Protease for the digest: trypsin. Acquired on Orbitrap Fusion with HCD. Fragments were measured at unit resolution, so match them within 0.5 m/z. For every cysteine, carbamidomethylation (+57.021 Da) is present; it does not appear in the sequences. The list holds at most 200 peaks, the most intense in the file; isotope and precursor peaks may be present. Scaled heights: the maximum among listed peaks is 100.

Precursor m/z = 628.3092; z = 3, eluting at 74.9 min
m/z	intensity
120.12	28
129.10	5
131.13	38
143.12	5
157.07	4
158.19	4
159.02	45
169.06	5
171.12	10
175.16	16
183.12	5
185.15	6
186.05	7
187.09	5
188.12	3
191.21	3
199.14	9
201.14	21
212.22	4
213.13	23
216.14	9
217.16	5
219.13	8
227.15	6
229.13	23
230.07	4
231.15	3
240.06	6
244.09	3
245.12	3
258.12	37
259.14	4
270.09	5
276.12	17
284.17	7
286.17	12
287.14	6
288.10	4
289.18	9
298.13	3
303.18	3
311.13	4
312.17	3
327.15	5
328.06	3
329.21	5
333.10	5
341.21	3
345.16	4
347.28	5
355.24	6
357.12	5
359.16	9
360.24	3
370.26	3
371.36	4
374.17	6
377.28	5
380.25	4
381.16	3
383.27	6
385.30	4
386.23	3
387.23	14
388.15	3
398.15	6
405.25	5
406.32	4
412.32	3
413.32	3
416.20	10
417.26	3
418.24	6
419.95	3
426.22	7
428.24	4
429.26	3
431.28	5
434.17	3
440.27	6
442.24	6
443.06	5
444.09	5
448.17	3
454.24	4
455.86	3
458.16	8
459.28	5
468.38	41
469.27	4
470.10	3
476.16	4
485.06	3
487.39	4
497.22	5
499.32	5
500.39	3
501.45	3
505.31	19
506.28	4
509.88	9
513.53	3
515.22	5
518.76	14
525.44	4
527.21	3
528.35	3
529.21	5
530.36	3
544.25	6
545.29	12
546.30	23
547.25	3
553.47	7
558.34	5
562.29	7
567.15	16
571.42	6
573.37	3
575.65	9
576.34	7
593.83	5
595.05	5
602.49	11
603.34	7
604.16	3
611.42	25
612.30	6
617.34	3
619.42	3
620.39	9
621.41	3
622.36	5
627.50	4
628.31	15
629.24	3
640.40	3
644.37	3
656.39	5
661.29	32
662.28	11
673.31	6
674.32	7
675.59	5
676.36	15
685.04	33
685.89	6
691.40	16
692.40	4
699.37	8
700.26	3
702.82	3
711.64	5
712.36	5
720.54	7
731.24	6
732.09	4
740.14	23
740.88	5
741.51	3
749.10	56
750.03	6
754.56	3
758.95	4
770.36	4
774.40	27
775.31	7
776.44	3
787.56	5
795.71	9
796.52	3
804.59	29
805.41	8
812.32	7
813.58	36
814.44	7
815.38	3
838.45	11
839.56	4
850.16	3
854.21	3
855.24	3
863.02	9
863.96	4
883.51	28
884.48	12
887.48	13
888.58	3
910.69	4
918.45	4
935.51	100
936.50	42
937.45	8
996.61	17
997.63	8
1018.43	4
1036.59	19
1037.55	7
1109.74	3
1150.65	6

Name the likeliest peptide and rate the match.
SAVEGAFANTPFADMAKR
Match probability: 0.99
Runners-up: none

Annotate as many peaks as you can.
F immonium (120.12) | a2 (131.13) | b2 (159.02) | y1 (175.16) | b3 (258.12) | y2-NH3 (286.17) | b4 (387.23) | b4 M+1 (388.15) | a5 (416.20) | y8++ (468.38) | y4 (505.31) | y4 M+1 (506.28) | y9-H2O++ (509.88) | b6 (515.22) | y9++ (518.76) | y16+++ or y10++ (575.65) | y11++ (611.42) | y5 (620.39) | y5 M+1 (621.41) | y12++ (685.04) | y6 (691.40) | y6 M+1 (692.40) | y14++ (749.10) | y15-H2O++ (804.59) | y15++ (813.58) | y7 (838.45) | y7 M+1 (839.56) | y16++ (863.02) | y8 (935.51) | y8 M+1 (936.50) | y9 (1036.59) | y9 M+1 (1037.55) | y10 (1150.65)

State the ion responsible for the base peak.
The peak at m/z 935.51 belongs to y8, i.e. the last 8 residues (PFADMAKR), charge 1+.